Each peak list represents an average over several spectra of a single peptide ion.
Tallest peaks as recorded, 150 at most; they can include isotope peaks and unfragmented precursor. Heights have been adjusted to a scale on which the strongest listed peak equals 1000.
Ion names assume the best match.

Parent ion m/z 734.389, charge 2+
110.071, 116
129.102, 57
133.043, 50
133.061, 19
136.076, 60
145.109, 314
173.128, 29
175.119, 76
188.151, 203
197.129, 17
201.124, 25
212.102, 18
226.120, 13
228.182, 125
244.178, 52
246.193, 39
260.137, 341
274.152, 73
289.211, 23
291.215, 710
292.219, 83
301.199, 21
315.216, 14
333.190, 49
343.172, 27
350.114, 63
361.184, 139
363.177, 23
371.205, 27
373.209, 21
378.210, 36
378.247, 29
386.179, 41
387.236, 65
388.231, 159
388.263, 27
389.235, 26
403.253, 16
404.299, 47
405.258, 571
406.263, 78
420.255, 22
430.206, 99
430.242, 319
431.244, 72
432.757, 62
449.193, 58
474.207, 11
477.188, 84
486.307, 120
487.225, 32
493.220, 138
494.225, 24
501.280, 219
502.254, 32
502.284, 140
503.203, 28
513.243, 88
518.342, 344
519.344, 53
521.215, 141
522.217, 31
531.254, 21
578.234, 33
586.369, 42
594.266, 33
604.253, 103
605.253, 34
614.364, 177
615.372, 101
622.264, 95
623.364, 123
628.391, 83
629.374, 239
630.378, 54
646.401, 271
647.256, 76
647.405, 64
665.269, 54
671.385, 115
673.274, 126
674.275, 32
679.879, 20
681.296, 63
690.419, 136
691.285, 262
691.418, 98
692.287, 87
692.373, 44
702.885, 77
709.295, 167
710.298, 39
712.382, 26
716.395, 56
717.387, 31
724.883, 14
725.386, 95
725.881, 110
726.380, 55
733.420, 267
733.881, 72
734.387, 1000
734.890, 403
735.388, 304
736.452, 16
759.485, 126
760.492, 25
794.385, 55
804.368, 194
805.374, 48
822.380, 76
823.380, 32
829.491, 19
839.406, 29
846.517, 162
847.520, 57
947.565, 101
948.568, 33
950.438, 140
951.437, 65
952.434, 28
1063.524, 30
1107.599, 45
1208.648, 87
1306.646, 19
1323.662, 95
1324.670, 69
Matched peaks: y1 = 291.22 | y2 = 405.26 | y3 = 518.34 | y4 = 646.40 | y5 = 759.49 | y6 = 846.52 | y7 = 947.57 | y8 = 1107.60 | y9 = 1208.65 | b1 = 260.14 | b2 = 361.18 | b3 = 521.22 | b4 = 622.26 | b5 = 709.30 | b6 = 822.38 | b7 = 950.44 | b8 = 1063.52 | y2-NH3 = 388.23 | y4-H2O = 628.39 | y4-NH3 = 629.37 | y6-NH3 = 829.49 | b2-H2O = 343.17 | b3-H2O = 503.20 | b4-H2O = 604.25 | b5-H2O = 691.29 | b6-H2O = 804.37 | a2 = 333.19 | a3 = 493.22 | a4 = 594.27 | a5 = 681.30 | a6 = 794.39 | parent-H2O++ = 725.39 | parent-NH3++ = 725.88 | parent++ = 734.39 | internal SI-CO = 173.13 | internal SI = 201.12 | C(cam) immonium = 133.04 | whole tag = 145.11 | y1 isotope = 292.22 | y2-NH3 isotope = 389.24 | y2 isotope = 406.26 | a3 isotope = 494.23 | y3 isotope = 519.34 | b3 isotope = 522.22 | b4-H2O isotope = 605.25 | y4-NH3 isotope = 630.38 | y4 isotope = 647.41 | b5-H2O isotope = 692.29 | b5 isotope = 710.30 | parent-NH3++ isotope = 726.38 | parent++ isotope = 734.89 | parent++ 2nd isotope = 735.39 | y5 isotope = 760.49 | b6-H2O isotope = 805.37 | b6 isotope = 823.38 | y6 isotope = 847.52 | y7 isotope = 948.57 | b7 isotope = 951.44 | b7 2nd isotope = 952.43
Call: [iTRAQ4plex]-DTC[Carbamidomethyl]TSIQINK[iTRAQ4plex]
P(correct): 0.99
Not ruled out: none found
Modified residues: an iTRAQ 4-plex tag on the N-terminus, carbamidomethylation on C3 and an iTRAQ 4-plex tag on K10 | Elemental formula: C55[13C]6H106N16[15N]2O21S | Explained intensity: 64% | Cleavages seen: 9 of 9 | Residues the ladder does not order: none

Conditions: This one is from Plasmodium falciparum. Ions fragmented via HCD.